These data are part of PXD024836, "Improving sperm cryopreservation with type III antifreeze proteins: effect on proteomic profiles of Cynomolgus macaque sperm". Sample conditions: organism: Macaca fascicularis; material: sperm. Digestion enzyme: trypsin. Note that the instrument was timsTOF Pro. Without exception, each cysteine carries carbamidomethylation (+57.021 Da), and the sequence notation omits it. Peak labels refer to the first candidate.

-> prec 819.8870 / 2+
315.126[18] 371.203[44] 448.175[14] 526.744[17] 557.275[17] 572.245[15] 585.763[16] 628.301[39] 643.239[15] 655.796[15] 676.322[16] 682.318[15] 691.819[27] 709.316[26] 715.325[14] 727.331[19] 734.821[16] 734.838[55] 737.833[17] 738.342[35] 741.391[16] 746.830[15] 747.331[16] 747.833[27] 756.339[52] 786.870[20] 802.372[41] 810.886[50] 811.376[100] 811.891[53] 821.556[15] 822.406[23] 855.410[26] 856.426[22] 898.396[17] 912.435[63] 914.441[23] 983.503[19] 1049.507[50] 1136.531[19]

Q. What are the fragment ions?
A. y3 = 371.203; y5 = 628.301; y6 = 741.391; y7 = 855.410; y8 = 912.435; y9 = 1049.507; y10 = 1136.531; y12^2+ = 655.796; y14^2+ = 734.838; b8 = 727.331; b10 = 898.396; b15^2+ = 746.830; y13-H2O^2+ = 682.318; b8-H2O = 709.316; b15-H2O^2+ = 737.833; precursor-H2O^2+ = 810.886; precursor-NH3^2+ = 811.376; b15^2+ iso1 = 747.331; b15^2+ iso2 = 747.833

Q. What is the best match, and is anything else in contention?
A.
1. LGSASSSHGNIQESHK [99%]